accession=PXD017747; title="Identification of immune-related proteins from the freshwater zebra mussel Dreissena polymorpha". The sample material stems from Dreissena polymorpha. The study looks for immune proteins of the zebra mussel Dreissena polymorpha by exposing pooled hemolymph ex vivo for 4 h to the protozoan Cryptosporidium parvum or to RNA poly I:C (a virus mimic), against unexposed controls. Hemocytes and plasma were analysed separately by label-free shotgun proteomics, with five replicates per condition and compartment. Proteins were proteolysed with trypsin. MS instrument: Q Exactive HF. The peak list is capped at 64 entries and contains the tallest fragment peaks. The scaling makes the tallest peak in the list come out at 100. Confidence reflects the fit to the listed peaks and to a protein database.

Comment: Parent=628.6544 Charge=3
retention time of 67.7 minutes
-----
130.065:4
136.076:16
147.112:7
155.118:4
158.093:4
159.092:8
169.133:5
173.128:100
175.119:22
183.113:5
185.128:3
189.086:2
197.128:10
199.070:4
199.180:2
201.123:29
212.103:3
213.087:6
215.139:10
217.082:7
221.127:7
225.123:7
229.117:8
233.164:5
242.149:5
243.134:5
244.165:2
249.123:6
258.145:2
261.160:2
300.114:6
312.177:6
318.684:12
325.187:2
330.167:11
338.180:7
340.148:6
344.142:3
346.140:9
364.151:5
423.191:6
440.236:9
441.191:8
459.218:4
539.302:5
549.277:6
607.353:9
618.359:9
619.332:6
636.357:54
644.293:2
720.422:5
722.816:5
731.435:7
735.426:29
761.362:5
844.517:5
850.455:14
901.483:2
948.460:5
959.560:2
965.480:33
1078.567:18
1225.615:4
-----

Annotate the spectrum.
y1 +R (175.119) | y2 +H (312.177) | y3 +Q (440.236) | y4 +V (539.302) | y5 +P (636.357) | y5++ (318.684) | y6 +V (735.426) | y7 +D (850.455) | y8 +N(deam) (965.480) | y9 +L (1078.567) | b2 +TV (201.123) | b3 +E (330.167) | y1-NH3 (158.093) | y5-NH3 (619.332) | y8-NH3 (948.460) | b2-H2O (183.113) | a2 (173.128) | int(VP-CO) (169.133) | int(DT-CO) (189.086) | int(VP) (197.128) | int(DT-H2O) (199.070) | int(EL-CO) (215.139) | int(DT) (217.082) | int(TF-CO) (221.127) | int(EL-H2O) (225.123) | int(VE) (229.117) | int(FL-CO) (233.164) | int(EL) (243.134) | int(TF) (249.123) | int(FL) (261.160) | int(PVQ) (325.187) | int(LN(deam)D) (344.142) | int(DTF-H2O) (346.140) | int(DTF) (364.151)

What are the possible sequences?
TVELDTFLN(deam)DVPVQHR
Estimated confidence: almost certain